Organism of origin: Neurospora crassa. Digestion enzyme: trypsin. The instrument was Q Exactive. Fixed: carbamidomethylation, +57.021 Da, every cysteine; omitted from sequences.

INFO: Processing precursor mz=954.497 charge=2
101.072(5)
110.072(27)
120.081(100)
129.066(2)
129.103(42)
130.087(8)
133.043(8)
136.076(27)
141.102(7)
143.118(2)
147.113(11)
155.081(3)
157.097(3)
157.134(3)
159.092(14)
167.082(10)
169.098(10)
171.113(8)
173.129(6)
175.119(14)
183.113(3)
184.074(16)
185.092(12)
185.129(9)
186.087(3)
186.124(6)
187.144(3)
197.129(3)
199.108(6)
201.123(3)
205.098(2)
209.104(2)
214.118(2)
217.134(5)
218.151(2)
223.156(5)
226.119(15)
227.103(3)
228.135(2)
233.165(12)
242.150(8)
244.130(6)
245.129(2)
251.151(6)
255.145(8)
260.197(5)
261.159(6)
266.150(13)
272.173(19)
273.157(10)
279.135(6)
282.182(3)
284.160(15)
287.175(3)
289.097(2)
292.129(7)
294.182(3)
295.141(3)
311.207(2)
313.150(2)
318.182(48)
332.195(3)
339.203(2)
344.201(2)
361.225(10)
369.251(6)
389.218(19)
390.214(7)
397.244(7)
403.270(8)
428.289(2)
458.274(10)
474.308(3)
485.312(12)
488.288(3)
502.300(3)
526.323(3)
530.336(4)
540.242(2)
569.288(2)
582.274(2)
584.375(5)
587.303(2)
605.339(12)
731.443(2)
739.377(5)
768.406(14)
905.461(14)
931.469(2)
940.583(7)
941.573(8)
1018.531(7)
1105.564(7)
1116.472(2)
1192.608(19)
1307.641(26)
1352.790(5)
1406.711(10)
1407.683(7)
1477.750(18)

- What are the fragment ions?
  {"imm H": 110.072, "imm F": 120.081, "imm Y": 136.076, "a2": 143.118, "internal IA-CO": 157.134, "b2": 171.113, "internal SL-CO": 173.129, "y1": 175.119, "internal SL-H2O": 183.113, "internal IA": 185.129, "internal VP": 197.129, "internal SL": 201.123, "internal GF": 205.098, "internal LH-CO": 223.156, "internal FI-CO": 233.165, "internal LH": 251.151, "y2-NH3": 255.145, "internal FI": 261.159, "internal SVP-H2O": 266.150, "y2": 272.173, "internal SVP": 284.160, "b3": 318.182, "internal FIA": 332.195, "internal GFIA": 389.218, "y4": 458.274, "a5": 474.308, "b5": 502.300, "y5": 605.339, "y13 2+": 739.377, "y6": 768.406, "y7": 905.461, "y9": 1105.564, "y10": 1192.608, "y11": 1307.641, "y12": 1406.711, "y13": 1477.750}

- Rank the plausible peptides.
  1. LGFIAVDSSLHYFSVPR | 0.90

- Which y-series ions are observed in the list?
  y1, y2, y4, y5, y6, y7, y9, y10, y11, y12 and y13.

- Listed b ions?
  b2, b3 and b5.

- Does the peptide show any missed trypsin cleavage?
  Zero missed sites.

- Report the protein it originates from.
  Protein transport protein sec24 (sec24, Q7S4P3), residues 389 to 405.